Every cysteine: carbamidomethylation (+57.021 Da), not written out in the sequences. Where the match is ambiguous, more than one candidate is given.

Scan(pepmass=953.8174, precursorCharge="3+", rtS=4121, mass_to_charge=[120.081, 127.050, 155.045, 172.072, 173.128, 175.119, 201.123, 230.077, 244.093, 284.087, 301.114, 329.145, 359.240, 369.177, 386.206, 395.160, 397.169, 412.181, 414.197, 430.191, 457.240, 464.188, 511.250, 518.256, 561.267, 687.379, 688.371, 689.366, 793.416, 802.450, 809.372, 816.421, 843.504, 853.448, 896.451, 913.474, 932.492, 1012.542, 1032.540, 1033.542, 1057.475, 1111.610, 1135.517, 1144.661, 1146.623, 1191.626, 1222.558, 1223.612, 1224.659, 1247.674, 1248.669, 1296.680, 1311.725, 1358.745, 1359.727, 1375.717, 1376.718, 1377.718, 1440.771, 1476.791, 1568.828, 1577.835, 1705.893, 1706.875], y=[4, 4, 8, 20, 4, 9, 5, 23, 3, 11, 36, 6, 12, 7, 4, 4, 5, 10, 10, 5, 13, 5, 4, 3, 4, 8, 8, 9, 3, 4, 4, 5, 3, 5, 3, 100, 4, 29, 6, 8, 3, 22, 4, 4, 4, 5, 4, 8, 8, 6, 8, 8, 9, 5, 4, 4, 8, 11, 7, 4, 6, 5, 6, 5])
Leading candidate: no peptide assigned
Observed mass: 2858.430 Da

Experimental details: Sample conditions: organism: Metallosphaera javensis; material: whole cells; treatment: none (host monoculture). The proteins were cleaved with trypsin. Fragmentation was carried out by HCD, with Orbitrap Exploris 480 as the instrument.